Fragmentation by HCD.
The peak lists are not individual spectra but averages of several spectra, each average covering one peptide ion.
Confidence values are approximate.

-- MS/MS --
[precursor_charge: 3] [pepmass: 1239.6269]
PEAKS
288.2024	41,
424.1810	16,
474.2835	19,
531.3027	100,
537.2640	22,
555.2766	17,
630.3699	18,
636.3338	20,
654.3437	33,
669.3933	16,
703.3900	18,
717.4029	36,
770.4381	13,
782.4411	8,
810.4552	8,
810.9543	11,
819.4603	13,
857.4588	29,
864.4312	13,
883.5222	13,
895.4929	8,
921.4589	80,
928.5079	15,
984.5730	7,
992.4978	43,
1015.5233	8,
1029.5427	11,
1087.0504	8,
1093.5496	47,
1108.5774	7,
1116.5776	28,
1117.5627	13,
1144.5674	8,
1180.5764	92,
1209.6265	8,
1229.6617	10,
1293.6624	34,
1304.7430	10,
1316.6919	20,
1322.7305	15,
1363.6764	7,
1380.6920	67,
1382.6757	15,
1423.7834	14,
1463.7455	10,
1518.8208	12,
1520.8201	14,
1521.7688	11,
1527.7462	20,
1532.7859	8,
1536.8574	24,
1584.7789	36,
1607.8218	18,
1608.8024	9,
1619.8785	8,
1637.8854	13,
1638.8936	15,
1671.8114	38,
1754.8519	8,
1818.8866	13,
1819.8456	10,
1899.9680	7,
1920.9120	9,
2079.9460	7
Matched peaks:
288.2024  y2
474.2835  y3
531.3027  y4
630.3699  y5
717.4029  y6
864.4312  y7
921.4589  y8
992.4978  y9
1093.5496  y10
1180.5764  y11
1293.6624  y12
1380.6920  y13
1527.7462  y14
1584.7789  y15
1671.8114  y16
1818.8866  y17
2079.9460  y19
555.2766  b6
654.3437  b7
782.4411  b8
1322.7305  b13
1423.7834  b14
1536.8574  b15
819.4603  b16++
857.4588  y8-CH4SO
928.5079  y9-CH4SO
1029.5427  y10-CH4SO
1116.5776  y11-CH4SO
1229.6617  y12-CH4SO
1316.6919  y13-CH4SO
1363.6764  y13-NH3
1463.7455  y14-CH4SO
1607.8218  y16-CH4SO
424.1810  b5-H2O
537.2640  b6-H2O
636.3338  b7-H2O
703.3900  b14-H2O++
810.4552  b16-H2O++
1087.0504  b21-NH3++
810.9543  b16-H2O++ 13C
1117.5627  y11-CH4SO 13C
1608.8024  y16-CH4SO 13C
First choice: ESGPALVKPTQTLTLTC(cam)TFSGFSLSTAGM(ox)SVGWIR (99%)
Modified residues: carbamidomethylation on C17 and oxidation on M29; Elemental formula: C164H262N42O52S2; Residues whose order the peaks leave open: E1-L6, P9-L13, C17-T18, I34-R35